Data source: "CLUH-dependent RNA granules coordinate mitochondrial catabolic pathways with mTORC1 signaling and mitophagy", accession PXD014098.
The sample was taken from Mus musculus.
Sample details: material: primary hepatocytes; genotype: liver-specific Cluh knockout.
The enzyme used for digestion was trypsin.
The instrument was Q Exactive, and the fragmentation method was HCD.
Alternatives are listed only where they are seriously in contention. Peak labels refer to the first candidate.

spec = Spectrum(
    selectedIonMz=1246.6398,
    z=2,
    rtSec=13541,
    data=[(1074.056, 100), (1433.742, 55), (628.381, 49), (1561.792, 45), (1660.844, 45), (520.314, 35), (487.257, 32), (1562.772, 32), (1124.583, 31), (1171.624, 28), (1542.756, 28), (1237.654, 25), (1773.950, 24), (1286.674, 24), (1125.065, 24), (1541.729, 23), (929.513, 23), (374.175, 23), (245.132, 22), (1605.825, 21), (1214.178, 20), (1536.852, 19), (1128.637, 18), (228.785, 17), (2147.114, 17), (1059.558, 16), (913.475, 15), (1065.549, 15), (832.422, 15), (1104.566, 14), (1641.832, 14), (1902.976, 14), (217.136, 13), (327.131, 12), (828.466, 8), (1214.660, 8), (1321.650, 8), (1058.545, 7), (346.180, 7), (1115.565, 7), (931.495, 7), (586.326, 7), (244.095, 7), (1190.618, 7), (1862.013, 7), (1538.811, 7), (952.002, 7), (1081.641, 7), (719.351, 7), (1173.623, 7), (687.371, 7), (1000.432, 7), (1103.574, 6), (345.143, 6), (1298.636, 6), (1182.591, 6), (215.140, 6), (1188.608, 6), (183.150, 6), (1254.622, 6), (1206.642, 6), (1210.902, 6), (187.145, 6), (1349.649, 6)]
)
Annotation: int LT-28 (187.145), int LT (215.140), a2 (217.136), b2 (245.132), b3 (346.180), int PFE (374.175), int PFEL (487.257), y10^2 (586.326), y5 (628.381), b6 (719.351), y7 (828.466), b7 (832.422), b8-18 (913.475), y8 (929.513), b8 (931.495), y16^2 (952.002), y9 (1058.545), b9 (1059.558), y18-17^2 (1065.549), y18^2 (1074.056), y19-18^2 (1115.565), y19^2 (1124.583), y10 (1171.624), b10-18 (1188.608), b10 (1206.642), parent-18^2 (1237.654), y11 (1286.674), b11 (1321.650), y12 (1433.742), y13 (1561.792), y14 (1660.844), y15 (1773.950), y16 (1902.976), y18 (2147.114)
Peptide call: MLTPFELVQFDIETAEPLRDK - 99%
PTMs: none | Elemental formula: C113H178N26O35S | Error: -0.7 ppm | Cleavages seen: 13 of 20 | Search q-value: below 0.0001 | Protein match: Long-chain fatty acid transport protein 5 (Slc27a5, Q4LDG0) | Position in protein: 459-479 | Measured neutral mass: 2491.265 Da | Order not fixed by the main ion series: M1-L2, P4-F5, A15-E16, P17-K21